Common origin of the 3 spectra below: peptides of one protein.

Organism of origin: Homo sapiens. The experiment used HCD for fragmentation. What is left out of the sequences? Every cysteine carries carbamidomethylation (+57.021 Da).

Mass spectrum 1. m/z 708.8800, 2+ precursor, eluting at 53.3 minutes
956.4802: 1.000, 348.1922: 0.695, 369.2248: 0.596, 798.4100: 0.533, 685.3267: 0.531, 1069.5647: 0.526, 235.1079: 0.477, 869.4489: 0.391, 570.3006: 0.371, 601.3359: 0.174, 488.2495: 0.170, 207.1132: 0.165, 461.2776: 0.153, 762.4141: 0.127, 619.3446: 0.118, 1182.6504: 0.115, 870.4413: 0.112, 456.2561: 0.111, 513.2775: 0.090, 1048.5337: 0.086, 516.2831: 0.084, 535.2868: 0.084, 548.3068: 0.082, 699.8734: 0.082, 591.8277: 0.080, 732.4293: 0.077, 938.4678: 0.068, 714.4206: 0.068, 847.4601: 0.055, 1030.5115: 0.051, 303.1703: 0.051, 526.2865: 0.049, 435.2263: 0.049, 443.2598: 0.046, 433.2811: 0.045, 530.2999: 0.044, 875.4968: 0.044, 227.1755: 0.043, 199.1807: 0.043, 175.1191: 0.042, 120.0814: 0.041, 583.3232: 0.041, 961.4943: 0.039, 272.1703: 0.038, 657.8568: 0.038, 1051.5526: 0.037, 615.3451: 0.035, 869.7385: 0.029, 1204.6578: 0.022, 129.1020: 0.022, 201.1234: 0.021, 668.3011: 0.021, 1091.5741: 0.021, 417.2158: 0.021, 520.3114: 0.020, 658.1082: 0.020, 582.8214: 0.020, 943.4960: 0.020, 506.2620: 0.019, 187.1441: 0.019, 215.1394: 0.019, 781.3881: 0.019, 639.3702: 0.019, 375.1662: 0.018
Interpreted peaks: y10 at 956.4802, b3 at 348.1922, y3 at 369.2248, y8 at 798.4100, y7 at 685.3267, y11 at 1069.5647, b2 at 235.1079, y9 at 869.4489, y6 at 570.3006, b6-H2O at 601.3359, a2 at 207.1132, b4 at 461.2776, b6 at 619.3446, y12 at 1182.6504, y4 at 456.2561, y5 at 513.2775, b11 at 1048.5337, y11++ at 535.2868, b5 at 548.3068, precursor-H2O++ at 699.8734, y12++ at 591.8277, b7 at 732.4293, y10-H2O at 938.4678, b7-H2O at 714.4206, b8 at 847.4601, b11-H2O at 1030.5115, y9++ at 435.2263, a4 at 433.2811, b5-H2O at 530.2999, internal IL at 227.1755, internal IL-CO at 199.1807, y1 at 175.1191, F immonium at 120.0814, b10 at 961.4943, y2 at 272.1703, y11-H2O at 1051.5526, internal LS at 201.1234, y7-NH3 at 668.3011, a5 at 520.3114, y12-H2O++ at 582.8214, b10-H2O at 943.4960, y8-NH3 at 781.3881
Candidates:
#1 SFILSALDGGSPPR - 0.99

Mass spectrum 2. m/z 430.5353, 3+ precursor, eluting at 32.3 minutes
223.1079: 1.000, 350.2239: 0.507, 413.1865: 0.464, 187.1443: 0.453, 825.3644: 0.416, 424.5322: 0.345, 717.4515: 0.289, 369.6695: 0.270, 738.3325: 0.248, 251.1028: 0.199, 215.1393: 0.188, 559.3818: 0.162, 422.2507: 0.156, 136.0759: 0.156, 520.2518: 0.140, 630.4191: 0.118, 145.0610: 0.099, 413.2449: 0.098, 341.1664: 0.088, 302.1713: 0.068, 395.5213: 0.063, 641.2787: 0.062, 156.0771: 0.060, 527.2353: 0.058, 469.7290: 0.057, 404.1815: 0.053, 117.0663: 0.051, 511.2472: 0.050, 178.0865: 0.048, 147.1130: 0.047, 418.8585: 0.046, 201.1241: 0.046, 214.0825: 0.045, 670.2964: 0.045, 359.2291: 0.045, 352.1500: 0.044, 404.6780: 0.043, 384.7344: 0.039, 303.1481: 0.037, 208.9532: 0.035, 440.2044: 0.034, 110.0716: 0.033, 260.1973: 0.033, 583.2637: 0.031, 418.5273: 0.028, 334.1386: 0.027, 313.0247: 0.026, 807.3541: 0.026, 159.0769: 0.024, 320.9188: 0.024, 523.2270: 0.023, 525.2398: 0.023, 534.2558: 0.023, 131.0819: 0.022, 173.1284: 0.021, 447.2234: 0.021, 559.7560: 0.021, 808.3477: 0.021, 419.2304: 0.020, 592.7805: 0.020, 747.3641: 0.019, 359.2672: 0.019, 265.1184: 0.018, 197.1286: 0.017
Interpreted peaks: a2 at 223.1079, y7++ at 413.1865, internal TI-CO at 187.1443, y7 at 825.3644, precursor-H2O+++ at 424.5322, y6++ at 369.6695, y6 at 738.3325, b2 at 251.1028, internal TI at 215.1393, Y immonium at 136.0759, y9++ at 520.2518, internal TIS at 302.1713, y5 at 641.2787, y1 at 156.0771, y4 at 527.2353, y8++ at 469.7290, y7-H2O++ at 404.1815, y9-H2O++ at 511.2472, internal IS at 201.1241, b3 at 352.1500, y2 at 303.1481, y3 at 440.2044, H immonium at 110.0716, internal PNSHF at 583.2637, b3-H2O at 334.1386, y7-H2O at 807.3541, b5-H2O at 534.2558, internal IS-CO at 173.1284, b4-H2O at 447.2234, y10-H2O++ at 592.7805, internal YT at 265.1184, internal TI-H2O at 197.1286
Candidates:
#1 SYTISPNSHFH - 0.99

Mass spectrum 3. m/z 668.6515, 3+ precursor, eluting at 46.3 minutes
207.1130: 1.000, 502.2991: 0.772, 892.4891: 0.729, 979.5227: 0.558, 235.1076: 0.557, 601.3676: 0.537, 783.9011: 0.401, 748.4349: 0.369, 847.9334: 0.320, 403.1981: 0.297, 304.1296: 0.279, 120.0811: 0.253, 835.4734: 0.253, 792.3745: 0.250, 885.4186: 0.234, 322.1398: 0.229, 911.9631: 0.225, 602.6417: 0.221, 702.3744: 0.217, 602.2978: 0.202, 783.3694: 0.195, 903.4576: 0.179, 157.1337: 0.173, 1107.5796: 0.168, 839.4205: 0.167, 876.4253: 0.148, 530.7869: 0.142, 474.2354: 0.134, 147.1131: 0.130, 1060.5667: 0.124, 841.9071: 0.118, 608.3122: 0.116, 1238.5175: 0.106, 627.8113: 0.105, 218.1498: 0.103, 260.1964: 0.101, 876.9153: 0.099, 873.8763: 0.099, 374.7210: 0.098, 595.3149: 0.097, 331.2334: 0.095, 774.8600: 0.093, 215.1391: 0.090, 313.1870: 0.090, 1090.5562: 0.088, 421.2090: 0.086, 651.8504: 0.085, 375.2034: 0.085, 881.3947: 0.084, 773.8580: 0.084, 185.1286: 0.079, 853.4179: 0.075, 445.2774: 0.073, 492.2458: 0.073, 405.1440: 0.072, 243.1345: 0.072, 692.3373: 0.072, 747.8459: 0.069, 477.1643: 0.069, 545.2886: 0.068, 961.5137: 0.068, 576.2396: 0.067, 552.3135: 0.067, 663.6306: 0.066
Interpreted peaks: a2 at 207.1130, y5 at 502.2991, y9 at 892.4891, y10 at 979.5227, b2 at 235.1076, y6 at 601.3676, y7 at 748.4349, b4-H2O at 403.1981, b3-H2O at 304.1296, F immonium at 120.0811, y8 at 835.4734, y15++ at 792.3745, y17++ at 885.4186, b3 at 322.1398, y15-H2O++ at 783.3694, internal LA-CO at 157.1337, y11 at 1107.5796, y17-H2O++ at 876.4253, b5-H2O at 474.2354, y1 at 147.1131, y16++ at 841.9071, y12++ at 627.8113, y2 at 218.1498, y17-NH3++ at 876.9153, y7++ at 374.7210, y3 at 331.2334, y11-NH3 at 1090.5562, b4 at 421.2090, internal LA at 185.1286, y17-CH4SO++ at 853.4179, y4 at 445.2774, b5 at 492.2458, internal EM[Oxidation]Q at 405.1440, y13++ at 692.3373, y14-H2O++ at 747.8459, internal AEEM[Oxidation] at 477.1643, y11-H2O++ at 545.2886, y10-H2O at 961.5137
Candidates:
#1 SFSVAEEM[Oxidation]QSGSFVGNLAK - 0.99

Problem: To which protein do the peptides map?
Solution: Protocadherin beta-11 (PCDHB11, Q9Y5F2).

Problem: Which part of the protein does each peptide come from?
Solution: SFSVAEEMQSGSFVGNLAK (32-50), SYTISPNSHFH (169-179), SFILSALDGGSPPR (209-222).

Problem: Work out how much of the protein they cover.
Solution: Of the 797 residues in the protein, the peptides cover 44, or 6%.